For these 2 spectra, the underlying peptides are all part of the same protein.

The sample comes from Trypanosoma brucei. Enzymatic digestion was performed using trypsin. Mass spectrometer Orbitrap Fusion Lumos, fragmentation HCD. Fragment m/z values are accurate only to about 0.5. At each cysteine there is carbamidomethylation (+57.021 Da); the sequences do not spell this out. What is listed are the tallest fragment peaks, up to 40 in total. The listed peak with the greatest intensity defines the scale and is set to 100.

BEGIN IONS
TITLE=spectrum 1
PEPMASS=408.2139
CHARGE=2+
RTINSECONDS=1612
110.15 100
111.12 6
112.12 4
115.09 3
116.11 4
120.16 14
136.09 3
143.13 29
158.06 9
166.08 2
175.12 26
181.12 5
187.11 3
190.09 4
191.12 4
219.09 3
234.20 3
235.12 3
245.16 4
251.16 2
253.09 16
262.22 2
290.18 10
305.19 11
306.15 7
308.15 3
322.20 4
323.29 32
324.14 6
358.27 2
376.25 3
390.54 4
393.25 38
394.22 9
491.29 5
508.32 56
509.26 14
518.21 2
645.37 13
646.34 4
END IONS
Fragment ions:
imm(H)	110.15
y4	508.32
y3	393.25
y5++	323.29
a2	143.13
y1	175.12
imm(F)	120.16
y4 M+1	509.26
y5	645.37
y2-NH3	305.19
b3-H2O	290.18
y3 M+1	394.22
y1-NH3	158.06
y4-NH3	491.29
y2	322.20
y5 M+1	646.34
y3-NH3	376.25
b3	308.15
Suggested sequence: GLHDAFR
How sure: confident, 99%

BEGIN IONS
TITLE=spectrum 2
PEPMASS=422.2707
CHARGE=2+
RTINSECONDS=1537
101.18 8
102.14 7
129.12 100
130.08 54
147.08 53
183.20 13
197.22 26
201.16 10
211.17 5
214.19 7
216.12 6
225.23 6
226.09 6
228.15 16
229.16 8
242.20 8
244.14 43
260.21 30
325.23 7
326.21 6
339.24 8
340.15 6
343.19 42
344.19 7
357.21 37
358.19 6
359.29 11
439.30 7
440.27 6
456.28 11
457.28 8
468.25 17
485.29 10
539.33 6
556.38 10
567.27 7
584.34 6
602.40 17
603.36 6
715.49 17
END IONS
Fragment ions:
y1-H2O	129.12
y1	147.08
y2	260.21
b4-NH3	468.25
y6	715.49
y5	602.40
y3	359.29
b4	485.29
a5	556.38
b3-NH3	339.24
b2	242.20
a1	101.18
b5-NH3	567.27
a2	214.19
b2-NH3	225.23
y5 M+1	603.36
Suggested sequence: KINEVLK
How sure: confident, 99%

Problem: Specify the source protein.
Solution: RNA-editing substrate-binding complex 8 protein HEAT repeats domain-containing protein (Tb10.6k15.0150, Q389W4).

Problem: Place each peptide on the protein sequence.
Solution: GLHDAFR (67-73), KINEVLK (134-140).

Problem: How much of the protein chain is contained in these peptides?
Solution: Of 545 residues, they cover 14 (3%).